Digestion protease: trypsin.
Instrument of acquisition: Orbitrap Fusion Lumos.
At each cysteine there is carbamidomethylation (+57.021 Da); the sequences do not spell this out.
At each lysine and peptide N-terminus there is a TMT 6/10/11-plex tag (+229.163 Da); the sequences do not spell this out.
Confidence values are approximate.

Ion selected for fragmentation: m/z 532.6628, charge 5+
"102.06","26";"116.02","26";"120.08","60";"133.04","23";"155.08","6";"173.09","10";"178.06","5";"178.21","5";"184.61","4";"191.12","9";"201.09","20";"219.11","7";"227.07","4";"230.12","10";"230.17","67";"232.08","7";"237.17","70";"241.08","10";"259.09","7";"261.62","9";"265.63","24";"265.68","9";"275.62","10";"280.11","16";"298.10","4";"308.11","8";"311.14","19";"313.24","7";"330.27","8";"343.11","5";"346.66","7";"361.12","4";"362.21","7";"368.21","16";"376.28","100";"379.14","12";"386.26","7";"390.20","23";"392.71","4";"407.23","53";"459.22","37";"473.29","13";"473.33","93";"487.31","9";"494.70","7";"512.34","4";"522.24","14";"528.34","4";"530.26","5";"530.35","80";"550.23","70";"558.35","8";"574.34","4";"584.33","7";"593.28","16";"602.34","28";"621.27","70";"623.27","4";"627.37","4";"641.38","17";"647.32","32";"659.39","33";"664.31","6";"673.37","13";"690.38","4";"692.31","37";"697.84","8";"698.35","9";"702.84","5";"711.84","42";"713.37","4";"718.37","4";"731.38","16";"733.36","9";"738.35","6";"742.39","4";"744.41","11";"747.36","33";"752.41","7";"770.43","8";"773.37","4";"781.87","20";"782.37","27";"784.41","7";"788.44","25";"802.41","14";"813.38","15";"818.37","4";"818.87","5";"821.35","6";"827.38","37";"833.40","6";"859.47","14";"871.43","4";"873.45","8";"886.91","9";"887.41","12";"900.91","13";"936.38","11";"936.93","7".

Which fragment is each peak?
376.28 y(1), 473.33 y(2), 237.17 y(2)++, 530.35 y(3), 265.68 y(3)++, 659.39 y(4), 788.44 y(5), 859.47 y(6), 390.20 b(1), 550.23 b(2), 621.27 b(3), 692.31 b(4), 821.35 b(5), 936.38 b(6), 647.32 b(7)++, 711.84 b(8)++, 747.36 b(9)++, 827.38 b(10)++, 900.91 b(11)++, 512.34 y(3)-H2O, 641.38 y(4)-H2O, 770.43 y(5)-H2O, 702.84 b(8)-H2O++, 738.35 b(9)-H2O++, 818.37 b(10)-H2O++, 362.21 a(1), 522.24 a(2), 593.28 a(3), 664.31 a(4), 155.08 internal GP, 173.09 internal AE-CO, 191.12 internal FA-CO, 201.09 internal AE, 219.11 internal FA, 232.08 internal CA, 241.08 internal EE-H2O, 259.09 internal EE, 280.11 internal CF-CO, 308.11 internal CF, 343.11 internal EAC-H2O, 361.12 internal EAC, 379.14 internal ACF, 473.29 internal DK, 487.31 internal KE, 558.35 internal KEA, 584.33 internal EDK-H2O, 602.34 internal EDK, 673.37 internal AEDK, 718.37 internal KEAC, 731.38 internal EDKE, 102.06 E immonium, 120.08 F immonium, 133.04 C(cam) immonium, 230.17 intact tag, 818.87 b(10)-H2O++ isotope

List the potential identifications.
CCAAEDKEACFAEEGPK
Confidence: 99%
Other candidates: none

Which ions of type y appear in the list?
y1, y2, y3, y4, y5 and y6.

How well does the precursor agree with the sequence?
A theoretical m/z of 532.6612 puts the error at +3.0 ppm.